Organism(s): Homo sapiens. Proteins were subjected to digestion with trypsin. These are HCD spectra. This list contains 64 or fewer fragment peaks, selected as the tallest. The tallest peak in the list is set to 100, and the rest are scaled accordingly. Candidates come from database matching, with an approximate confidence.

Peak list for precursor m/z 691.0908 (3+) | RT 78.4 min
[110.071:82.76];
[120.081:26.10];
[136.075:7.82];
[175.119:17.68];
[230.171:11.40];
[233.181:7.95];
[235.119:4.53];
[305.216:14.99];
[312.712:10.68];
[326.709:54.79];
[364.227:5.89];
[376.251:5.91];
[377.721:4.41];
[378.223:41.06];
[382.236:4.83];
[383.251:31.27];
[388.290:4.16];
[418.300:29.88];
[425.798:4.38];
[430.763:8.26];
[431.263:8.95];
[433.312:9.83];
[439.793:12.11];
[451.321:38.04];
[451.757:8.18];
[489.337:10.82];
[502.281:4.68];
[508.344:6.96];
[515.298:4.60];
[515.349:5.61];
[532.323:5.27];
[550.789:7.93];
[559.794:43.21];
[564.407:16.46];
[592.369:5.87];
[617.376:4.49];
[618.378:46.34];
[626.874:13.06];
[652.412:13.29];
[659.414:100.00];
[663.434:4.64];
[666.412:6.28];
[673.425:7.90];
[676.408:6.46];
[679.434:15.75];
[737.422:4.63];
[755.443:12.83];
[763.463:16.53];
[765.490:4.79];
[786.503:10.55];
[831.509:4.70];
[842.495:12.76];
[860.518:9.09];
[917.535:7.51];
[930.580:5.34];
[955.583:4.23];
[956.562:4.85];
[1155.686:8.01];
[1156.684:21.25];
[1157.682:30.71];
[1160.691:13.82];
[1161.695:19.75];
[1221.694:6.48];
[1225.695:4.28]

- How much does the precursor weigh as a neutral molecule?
  2070.251 Da, obtained as 3 × (m/z − 1.00728).

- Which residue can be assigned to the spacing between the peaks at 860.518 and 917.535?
  With a residue mass of 57.021, glycine (G) matches the gap of 57.017.

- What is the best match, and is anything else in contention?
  {"(+304.21)-LPHLLLYGPPGTGK(+304.21)": 0.99}

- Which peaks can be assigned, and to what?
  110.07 -> imm(H), 326.71 -> b(3) 2+, 451.32 -> y(1), 383.25 -> b(4) 2+, 418.30 -> b(1), 763.46 -> y(5), 305.22 -> tag ion, 652.41 -> b(3), 439.79 -> b(5) 2+, 433.31 -> y(1)-H2O, 860.52 -> y(6), 431.26 -> y(6) 2+ 13C, 430.76 -> y(6) 2+, 136.08 -> imm(Y), 917.54 -> y(7), 508.34 -> y(2), 666.41 -> y(4), 592.37 -> y(3)-NH3, 515.35 -> b(2), 382.24 -> y(5) 2+, 765.49 -> b(4)
Another precursor seems to contribute: (+304.21)-M(+15.99)VSVLPIFR [z=2] - 175.12 -> y(1), 532.32 -> y(4), 737.42 -> b(4), 831.51 -> y(7), 930.58 -> y(8)